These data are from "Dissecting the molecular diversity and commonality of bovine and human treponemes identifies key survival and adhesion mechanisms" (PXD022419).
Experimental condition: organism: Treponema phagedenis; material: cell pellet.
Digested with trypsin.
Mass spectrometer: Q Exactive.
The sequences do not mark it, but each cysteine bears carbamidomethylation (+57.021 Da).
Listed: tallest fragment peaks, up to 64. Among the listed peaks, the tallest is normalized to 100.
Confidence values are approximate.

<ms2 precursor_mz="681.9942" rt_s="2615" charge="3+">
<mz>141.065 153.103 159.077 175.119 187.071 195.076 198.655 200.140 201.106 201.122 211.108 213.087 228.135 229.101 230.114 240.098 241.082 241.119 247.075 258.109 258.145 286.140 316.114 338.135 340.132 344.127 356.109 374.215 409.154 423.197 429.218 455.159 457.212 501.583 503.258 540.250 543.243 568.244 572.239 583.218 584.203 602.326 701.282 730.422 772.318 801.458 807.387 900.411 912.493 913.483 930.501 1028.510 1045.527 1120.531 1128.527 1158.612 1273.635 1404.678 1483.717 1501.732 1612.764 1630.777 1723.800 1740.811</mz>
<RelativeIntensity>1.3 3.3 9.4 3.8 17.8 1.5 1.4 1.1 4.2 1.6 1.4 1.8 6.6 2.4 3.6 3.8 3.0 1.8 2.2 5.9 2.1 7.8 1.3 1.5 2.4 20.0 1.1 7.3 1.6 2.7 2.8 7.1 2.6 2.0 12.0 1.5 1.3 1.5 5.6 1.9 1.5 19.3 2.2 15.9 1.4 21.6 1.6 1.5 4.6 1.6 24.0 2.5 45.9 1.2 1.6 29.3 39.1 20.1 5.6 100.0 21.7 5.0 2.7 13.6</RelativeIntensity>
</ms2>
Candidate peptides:
- DAVQEPMDIDEAKVEAQR: near certain
Formula: C84H138N24O33S
Monoisotopic mass: 2042.9579 Da
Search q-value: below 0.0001
Source protein: DNA topoisomerase 1 (topA, A0A0B7GTF7)
Position in protein: 133-150
Neutral mass: 2042.961 Da
Peak assignments: 1501.732 is y13+; 1045.527 is y9+; 1273.635 is y11+; 1158.612 is y10+; 930.501 is y8+; 1612.764 is y14-H2O+; 801.458 is y7+; 1404.678 is y12+; 344.127 is internal PMD; 602.326 is y5+; 187.071 is b2+; 730.422 is y6+; 1740.811 is y15-H2O+; 503.258 is y4+; 159.077 is a2+; 286.140 is b3+; 374.215 is y3+; 228.135 is internal VQ; 258.109 is internal QE; 1483.717 is y13-H2O+; 572.239 is internal PMDID; 1630.777 is y14+; 912.493 is y8-H2O+; 201.106 is internal PM-CO; 240.098 is internal QE-H2O; 175.119 is y1+; 230.114 is internal QE-CO; 1723.800 is b16-H2O+; 457.212 is internal PMDI; 1028.510 is y9-NH3+; 229.101 is internal PM; 701.282 is internal PMDIDE; 247.075 is internal MD; 258.145 is a3+; 913.483 is y8-NH3+; 316.114 is internal DEA; 543.243 is b5+; 200.140 is internal AK